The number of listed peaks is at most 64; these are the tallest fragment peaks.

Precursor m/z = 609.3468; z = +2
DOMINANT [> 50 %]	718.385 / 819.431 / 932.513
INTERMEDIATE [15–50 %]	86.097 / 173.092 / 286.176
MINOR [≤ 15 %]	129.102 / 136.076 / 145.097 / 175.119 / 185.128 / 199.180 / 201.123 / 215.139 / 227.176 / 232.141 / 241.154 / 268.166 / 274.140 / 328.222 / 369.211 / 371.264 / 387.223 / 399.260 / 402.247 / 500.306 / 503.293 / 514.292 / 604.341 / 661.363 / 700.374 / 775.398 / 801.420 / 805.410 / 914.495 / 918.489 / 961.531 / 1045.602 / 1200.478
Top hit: TAIITGGTTGIGR
Posterior probability: 99%
Modifications: none
Elemental formula: C51H92N16O18
Intensity explained: 91%
Bond coverage: 10 of 12
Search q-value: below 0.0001
Protein match: Ketoreductase domain-containing protein (SMACR_05850, A0A8S8ZFX9)
Position in protein: 11-23
Species: Sordaria macrospora
Measured neutral mass: 1216.679 Da
Order not shown by the fragments: T1-A2, G10-I11
Peaks accounted for:
  86.097 imm(L/I)
  145.097 a2
  173.092 b2
  175.119 y1
  185.128 internal AI
  199.180 internal II-CO
  215.139 internal IT
  227.176 internal II
  232.141 y2
  268.166 b3-H2O
  286.176 b3
  328.222 internal IIT
  371.264 a4
  399.260 b4
  402.247 y4
  500.306 b5
  503.293 y5
  604.341 y6
  661.363 y7
  700.374 y8-H2O
  718.385 y8
  801.420 y9-H2O
  819.431 y9
  932.513 y10
  1045.602 y11

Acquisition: The sample was sourced from Sordaria macrospora. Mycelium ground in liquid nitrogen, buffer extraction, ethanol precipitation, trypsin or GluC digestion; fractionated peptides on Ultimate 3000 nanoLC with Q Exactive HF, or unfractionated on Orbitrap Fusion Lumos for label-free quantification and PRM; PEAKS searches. Experimental condition: strain: R19027 (wild type); genotype: wild type; genome: PRJNA391581; material: mycelium; time: 7 days; medium: BMM liquid medium; method: trypsin digestion, pH 8. Proteins were subjected to digestion with trypsin.